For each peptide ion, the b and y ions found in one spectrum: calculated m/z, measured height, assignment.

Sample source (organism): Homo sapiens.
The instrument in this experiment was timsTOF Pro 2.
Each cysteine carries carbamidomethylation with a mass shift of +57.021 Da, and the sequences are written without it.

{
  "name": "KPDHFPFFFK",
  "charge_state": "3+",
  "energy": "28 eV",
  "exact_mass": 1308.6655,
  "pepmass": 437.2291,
  "data": [[294.181,576,"y2"],[341.182,506,"b3"],[343.189,1000,"y5++"],[441.250,227,"y3"],[478.241,744,"b4"],[588.318,372,"y4"],[685.371,698,"y5"],[969.498,512,"y7"]]
}

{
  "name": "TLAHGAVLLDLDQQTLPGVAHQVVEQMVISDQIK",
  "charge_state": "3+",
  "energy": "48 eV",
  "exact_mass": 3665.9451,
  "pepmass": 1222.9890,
  "data": [[551.294,1000,"b6"],[590.314,656,"y5"],[703.398,495,"y6"],[763.446,215,"b8"],[933.507,979,"y8"],[991.557,742,"b10"],[1224.649,591,"y22++"],[1388.745,828,"y12"],[1396.218,677,"y25++"]]
}

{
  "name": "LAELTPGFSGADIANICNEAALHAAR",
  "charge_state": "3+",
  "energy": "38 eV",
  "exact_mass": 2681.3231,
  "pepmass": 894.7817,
  "data": [[314.171,652,"b3"],[317.193,236,"y3"],[427.255,336,"b4"],[454.252,476,"y4"],[528.303,1000,"b5"],[567.336,360,"y5"],[625.356,464,"b6"],[638.373,424,"y6"],[705.849,316,"y13++"],[709.410,480,"y7"],[819.904,376,"y15++"],[855.423,716,"y16++"],[883.934,620,"y17++"],[927.450,228,"y18++"],[952.496,532,"y9"],[1000.984,556,"y19++"],[1044.536,488,"b11"],[1078.021,44,"y21++"],[1112.527,272,"y10"],[1128.545,816,"y22++"],[1159.563,128,"b12"],[1339.654,232,"y12"],[1410.691,84,"y13"]]
}

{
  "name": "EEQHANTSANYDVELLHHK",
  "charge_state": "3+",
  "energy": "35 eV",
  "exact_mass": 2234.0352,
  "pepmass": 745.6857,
  "data": [[284.172,266,"y2"],[405.672,984,"b7++"],[421.231,1000,"y3"],[438.259,644,"y7++"],[449.188,489,"b8++"],[484.707,718,"b9++"],[524.210,458,"b4"],[534.315,287,"y4"],[541.729,239,"b10++"],[577.304,500,"y9++"],[595.247,500,"b5"],[623.260,441,"b11++"],[647.399,596,"y5"],[669.844,851,"y11++"],[680.774,537,"b12++"],[709.290,542,"b6"],[730.308,654,"b13++"],[776.441,426,"y6"],[810.338,441,"b7"],[875.510,362,"y7"],[897.370,367,"b8"],[968.407,575,"b9"],[976.443,702,"b17++"],[990.537,463,"y8"],[1082.450,277,"b10"],[1153.600,367,"y9"],[1267.643,250,"y10"],[1338.680,234,"y11"],[1360.540,378,"b12"]]
}

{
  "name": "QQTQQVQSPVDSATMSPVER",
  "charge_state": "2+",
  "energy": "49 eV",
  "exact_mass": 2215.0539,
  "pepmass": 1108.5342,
  "data": [[500.283,1000,"y4"],[587.315,302,"y5"],[614.289,401,"b5"],[841.416,273,"b7"],[890.440,388,"y8"],[928.448,492,"b8"],[977.472,190,"y9"],[1092.499,169,"y10"],[1288.620,260,"y12"],[1375.652,500,"y13"],[1602.779,380,"y15"]]
}

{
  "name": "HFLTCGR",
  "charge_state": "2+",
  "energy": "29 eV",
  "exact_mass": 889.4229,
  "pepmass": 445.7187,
  "data": [[392.171,735,"y3"],[398.219,1000,"b3"],[493.219,967,"y4"],[606.303,934,"y5"],[753.371,488,"y6"]]
}

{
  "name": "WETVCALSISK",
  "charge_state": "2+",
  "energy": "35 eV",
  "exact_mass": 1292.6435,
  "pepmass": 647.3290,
  "data": [[316.129,928,"b2"],[434.261,622,"y4"],[618.382,694,"y6"],[778.413,656,"y7"],[877.481,1000,"y8"],[978.529,411,"y9"],[1107.571,344,"y10"]]
}

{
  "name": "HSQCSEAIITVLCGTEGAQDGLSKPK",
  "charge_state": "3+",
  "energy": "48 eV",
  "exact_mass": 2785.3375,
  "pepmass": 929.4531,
  "data": [[353.157,685,"b3"],[372.261,304,"y3"],[400.653,492,"b7++"],[457.195,807,"b8++"],[459.293,475,"y4"],[513.187,475,"b4"],[564.261,856,"b10++"],[613.795,685,"b11++"],[615.820,514,"y12++"],[629.398,425,"y6"],[644.331,1000,"y13++"],[670.337,431,"b12++"],[724.346,674,"y14++"],[729.262,680,"b6"],[744.425,293,"y7"],[800.299,370,"b7"],[872.484,271,"y8"],[913.383,657,"b8"],[922.419,337,"b17++"],[943.521,326,"y9"],[994.030,878,"y19++"],[1000.542,398,"y10"],[1026.467,354,"b9"],[1127.515,458,"b10"],[1226.583,232,"b11"],[1230.632,50,"y12"],[1287.654,431,"y13"],[1447.685,409,"y14"]]
}

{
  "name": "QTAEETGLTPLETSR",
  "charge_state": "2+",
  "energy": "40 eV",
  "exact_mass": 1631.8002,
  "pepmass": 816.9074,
  "data": [[230.114,426,"b2"],[262.151,206,"y2"],[363.199,208,"y3"],[430.193,242,"b4"],[492.241,228,"y4"],[559.236,413,"b5"],[605.325,151,"y5"],[660.284,153,"b6"],[702.378,1000,"y6"],[717.305,79,"b7"],[803.426,385,"y7"],[830.389,198,"b8"],[916.510,297,"y8"],[931.437,234,"b9"],[973.531,387,"y9"],[1074.579,246,"y10"],[1141.574,77,"b11"],[1203.622,147,"y11"],[1270.616,151,"b12"],[1332.664,173,"y12"],[1403.701,114,"y13"]]
}

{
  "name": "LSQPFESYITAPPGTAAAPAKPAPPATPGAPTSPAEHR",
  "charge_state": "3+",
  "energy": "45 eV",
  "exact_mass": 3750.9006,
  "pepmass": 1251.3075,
  "data": [[702.346,71,"b6"],[743.376,421,"y15++"],[789.378,371,"b7"],[894.443,376,"y8"],[952.441,381,"b8"],[1011.032,685,"y21++"],[1065.525,1000,"b9"],[1166.573,563,"b10"],[1258.156,563,"y27++"],[1344.199,675,"y29++"]]
}

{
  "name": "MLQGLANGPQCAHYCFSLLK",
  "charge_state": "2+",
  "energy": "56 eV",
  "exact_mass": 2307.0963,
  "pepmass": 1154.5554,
  "data": [[460.313,376,"y4"],[543.296,464,"b5"],[614.333,576,"b6"],[728.376,376,"b7"],[767.412,504,"y6"],[930.475,1000,"y7"],[1067.534,304,"y8"],[1523.713,264,"y12"]]
}

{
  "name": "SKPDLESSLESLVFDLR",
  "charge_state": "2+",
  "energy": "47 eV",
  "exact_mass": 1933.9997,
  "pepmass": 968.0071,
  "data": [[403.230,1000,"y3"],[428.214,480,"b4"],[541.298,225,"b5"],[550.298,470,"y4"],[649.367,525,"y5"],[757.373,450,"b7"],[762.451,680,"y6"],[849.483,400,"y7"],[978.525,470,"y8"],[1086.531,330,"b10"],[1173.563,470,"b11"],[1286.647,415,"b12"]]
}

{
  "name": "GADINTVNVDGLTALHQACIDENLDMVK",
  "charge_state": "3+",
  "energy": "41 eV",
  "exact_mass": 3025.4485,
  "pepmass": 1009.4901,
  "data": [[572.267,810,"b6"],[671.336,876,"b7"],[848.418,612,"y7"],[929.445,752,"y16++"],[1014.498,1000,"y18++"],[1072.012,653,"y19++"],[1178.567,703,"y21++"],[1228.101,835,"y22++"]]
}

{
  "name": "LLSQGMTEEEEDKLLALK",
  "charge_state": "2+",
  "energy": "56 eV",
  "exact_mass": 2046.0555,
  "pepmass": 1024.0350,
  "data": [[260.197,750,"y2"],[331.234,424,"y3"],[499.287,1000,"b5"],[557.402,734,"y5"],[685.497,484,"y6"],[731.376,630,"b7"],[800.524,49,"y7"],[1058.609,359,"y9"],[1187.652,473,"y10"],[1316.694,130,"y11"]]
}